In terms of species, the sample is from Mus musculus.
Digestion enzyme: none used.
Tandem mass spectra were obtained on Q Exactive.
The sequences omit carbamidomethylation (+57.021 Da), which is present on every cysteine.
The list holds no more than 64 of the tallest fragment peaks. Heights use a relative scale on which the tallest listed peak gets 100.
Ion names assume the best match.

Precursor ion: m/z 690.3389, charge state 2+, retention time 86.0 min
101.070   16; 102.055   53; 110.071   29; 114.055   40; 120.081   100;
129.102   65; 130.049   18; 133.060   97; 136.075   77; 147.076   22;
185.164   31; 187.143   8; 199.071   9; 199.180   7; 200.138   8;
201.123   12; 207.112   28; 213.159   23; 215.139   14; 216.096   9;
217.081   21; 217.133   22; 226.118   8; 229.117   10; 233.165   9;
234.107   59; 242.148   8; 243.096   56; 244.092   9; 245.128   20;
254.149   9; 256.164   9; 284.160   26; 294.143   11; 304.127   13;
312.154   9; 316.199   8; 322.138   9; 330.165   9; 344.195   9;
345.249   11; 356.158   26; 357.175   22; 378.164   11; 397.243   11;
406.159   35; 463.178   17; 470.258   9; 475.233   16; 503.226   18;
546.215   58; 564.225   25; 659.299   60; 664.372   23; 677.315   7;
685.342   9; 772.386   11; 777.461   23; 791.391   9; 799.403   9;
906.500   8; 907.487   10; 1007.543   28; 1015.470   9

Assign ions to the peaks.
{"101.070": "immonium Q", "102.055": "immonium E", "114.055": "b1+", "133.060": "y1+", "136.075": "immonium Y", "187.143": "internal-TL-CO", "201.123": "internal-DL-CO", "215.139": "internal-TL", "216.096": "y2-H2O+", "217.081": "y2-NH3+", "229.117": "internal-DL", "234.107": "y2+", "242.148": "internal-LQ", "243.096": "b2+", "244.092": "internal-QD", "304.127": "internal-YGT-H2O", "322.138": "internal-YGT", "330.165": "y3-NH3+", "357.175": "internal-LQD", "378.164": "a3+", "406.159": "b3+", "463.178": "b4+", "470.258": "internal-LLQD", "546.215": "b5-H2O+", "564.225": "b5+", "659.299": "b6-H2O+", "677.315": "b6+", "685.342": "y6-H2O+", "772.386": "b7-H2O+", "1015.470": "b9-H2O+"}

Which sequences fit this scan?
{"(+42.01)-AEYGTLLQDLTN": "99%"}

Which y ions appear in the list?
y1 and y2.